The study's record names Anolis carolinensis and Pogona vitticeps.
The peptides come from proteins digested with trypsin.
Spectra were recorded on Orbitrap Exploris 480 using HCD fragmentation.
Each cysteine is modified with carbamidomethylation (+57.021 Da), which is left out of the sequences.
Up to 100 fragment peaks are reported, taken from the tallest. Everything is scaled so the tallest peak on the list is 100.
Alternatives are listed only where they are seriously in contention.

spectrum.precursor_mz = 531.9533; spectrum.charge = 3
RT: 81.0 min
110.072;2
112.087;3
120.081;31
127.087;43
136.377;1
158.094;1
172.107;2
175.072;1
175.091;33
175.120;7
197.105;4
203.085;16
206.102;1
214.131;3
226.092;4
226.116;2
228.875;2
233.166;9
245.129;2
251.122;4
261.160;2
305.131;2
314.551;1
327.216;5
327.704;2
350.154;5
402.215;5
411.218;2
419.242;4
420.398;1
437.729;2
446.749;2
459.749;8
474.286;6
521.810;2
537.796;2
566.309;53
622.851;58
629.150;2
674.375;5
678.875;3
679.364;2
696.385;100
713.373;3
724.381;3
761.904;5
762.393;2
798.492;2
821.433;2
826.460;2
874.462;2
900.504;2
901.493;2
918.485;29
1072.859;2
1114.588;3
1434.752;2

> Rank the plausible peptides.
  AMFLGRPPGFTPFR - 99%

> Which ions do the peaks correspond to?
{"y12++": 696.385, "y11++": 622.851, "y10++": 566.309, "a2": 175.091, "immonium F": 120.081, "y8": 918.485, "b2": 203.085, "internal FL-CO": 233.166, "y8++": 459.749, "y1": 175.120, "internal FLGR": 474.286, "b3": 350.154, "internal LGR": 327.216, "y3-NH3": 402.215, "y13++": 761.904, "y3": 419.242, "y6": 724.381, "y10-NH3": 1114.588, "internal GR": 214.131, "immonium R-NH3": 112.087, "y7": 821.433, "internal FL": 261.160, "y9++": 537.796, "internal PF": 245.129, "y7++": 411.218, "y1-NH3": 158.094}

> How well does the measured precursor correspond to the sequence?
Theory gives m/z 531.9501; the error is then +5.9 ppm.

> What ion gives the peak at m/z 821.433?
Peak at m/z 821.433, assigned y7: the last 7 residues (PGFTPFR), charge 1+.

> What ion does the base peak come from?
The peak at m/z 696.385 is assigned to y12++, which represents the last 12 residues (FLGRPPGFTPFR), charge 2+.